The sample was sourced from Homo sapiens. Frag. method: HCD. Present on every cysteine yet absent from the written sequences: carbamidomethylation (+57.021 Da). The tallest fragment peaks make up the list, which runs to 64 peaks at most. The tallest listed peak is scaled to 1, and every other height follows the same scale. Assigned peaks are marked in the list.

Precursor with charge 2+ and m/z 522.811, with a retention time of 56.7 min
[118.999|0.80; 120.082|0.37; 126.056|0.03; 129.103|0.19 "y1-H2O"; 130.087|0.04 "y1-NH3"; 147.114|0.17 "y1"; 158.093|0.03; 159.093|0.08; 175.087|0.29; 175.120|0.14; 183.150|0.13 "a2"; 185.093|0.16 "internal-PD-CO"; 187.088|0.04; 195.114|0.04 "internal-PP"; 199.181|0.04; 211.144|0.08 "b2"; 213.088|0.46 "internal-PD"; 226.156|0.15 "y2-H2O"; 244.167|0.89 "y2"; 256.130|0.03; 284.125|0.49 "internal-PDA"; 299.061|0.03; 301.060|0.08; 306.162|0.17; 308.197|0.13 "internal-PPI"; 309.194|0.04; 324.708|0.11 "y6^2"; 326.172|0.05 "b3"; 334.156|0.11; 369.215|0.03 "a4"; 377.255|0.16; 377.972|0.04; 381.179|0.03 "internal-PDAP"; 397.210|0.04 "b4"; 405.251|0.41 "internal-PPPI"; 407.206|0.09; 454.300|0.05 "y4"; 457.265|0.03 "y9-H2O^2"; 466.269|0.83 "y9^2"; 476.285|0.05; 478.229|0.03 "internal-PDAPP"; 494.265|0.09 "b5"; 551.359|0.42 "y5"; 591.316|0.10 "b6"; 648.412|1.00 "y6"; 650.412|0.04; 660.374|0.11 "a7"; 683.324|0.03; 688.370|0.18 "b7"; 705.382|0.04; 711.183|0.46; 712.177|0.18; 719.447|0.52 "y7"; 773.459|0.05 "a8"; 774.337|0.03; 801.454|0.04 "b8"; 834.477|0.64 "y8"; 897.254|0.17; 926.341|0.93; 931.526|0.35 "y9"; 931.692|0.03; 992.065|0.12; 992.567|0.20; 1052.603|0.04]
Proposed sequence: IPDAPPPIPK
Conf.: high
Alternatives: none close
Calculated mass: 1043.6015 Da
Intensity explained: 62%
Backbone bonds with an ion: 9 of 9
Protein match: Engulfment and cell motility protein 1 (ELMO1, Q92556)
Protein's organism: Homo sapiens
Measured neutral mass: 1043.607 Da